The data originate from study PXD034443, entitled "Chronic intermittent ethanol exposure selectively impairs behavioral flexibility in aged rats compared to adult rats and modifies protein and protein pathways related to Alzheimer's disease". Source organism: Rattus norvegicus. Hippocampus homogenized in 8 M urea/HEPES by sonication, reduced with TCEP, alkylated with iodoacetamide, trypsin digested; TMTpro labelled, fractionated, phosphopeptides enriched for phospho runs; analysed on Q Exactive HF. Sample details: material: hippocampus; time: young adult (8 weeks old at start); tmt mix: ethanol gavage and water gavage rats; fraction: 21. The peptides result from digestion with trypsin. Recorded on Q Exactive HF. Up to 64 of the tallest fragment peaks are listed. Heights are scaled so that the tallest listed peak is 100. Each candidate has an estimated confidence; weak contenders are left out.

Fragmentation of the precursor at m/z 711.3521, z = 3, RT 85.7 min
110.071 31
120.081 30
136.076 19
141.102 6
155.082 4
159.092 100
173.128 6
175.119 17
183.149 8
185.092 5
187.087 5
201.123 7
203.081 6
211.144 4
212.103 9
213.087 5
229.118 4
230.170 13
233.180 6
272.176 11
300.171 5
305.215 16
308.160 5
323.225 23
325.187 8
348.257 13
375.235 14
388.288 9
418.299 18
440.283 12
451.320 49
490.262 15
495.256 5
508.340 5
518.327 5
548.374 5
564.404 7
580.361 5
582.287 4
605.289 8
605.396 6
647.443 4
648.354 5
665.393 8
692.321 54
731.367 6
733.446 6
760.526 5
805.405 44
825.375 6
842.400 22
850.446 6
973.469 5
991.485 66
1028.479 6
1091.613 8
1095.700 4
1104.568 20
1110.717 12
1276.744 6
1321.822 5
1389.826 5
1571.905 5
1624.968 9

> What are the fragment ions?
175.119 = y(1) +R | 375.235 = y(3) +TV | 490.262 = y(4) +D | 605.289 = y(5) +D | 692.321 = y(6) +S | 805.405 = y(7) +I | 991.485 = y(8) +W | 1104.568 = y(9) +L | 212.103 = b(2) +NP | 325.187 = b(3) +L | 842.400 = b(8) | 1028.479 = b(9) +W | 973.469 = y(8)-H2O | 308.160 = b(3)-NH3 | 495.256 = b(5)-H2O | 582.287 = b(6)-H2O | 825.375 = b(8)-NH3 | 173.128 = internal-LS-CO | 183.149 = internal-PL-CO | 201.123 = internal-LS | 211.144 = internal-PL | 272.176 = internal-WL-CO | 300.171 = internal-WL | 159.092 = W immonium

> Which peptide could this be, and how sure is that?
NPLSTSNQWLWISDDTVR, 0.99

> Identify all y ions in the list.
y1, y3, y4, y5, y6, y7, y8 and y9.

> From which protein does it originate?
Ubiquitin carboxyl-terminal hydrolase 30 (Usp30, D3ZPG5), residues 465 to 482.

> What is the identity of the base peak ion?
m/z 159.092 is assigned as W immonium, that is, the immonium ion of tryptophan.

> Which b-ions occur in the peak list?
b2, b3, b8 and b9.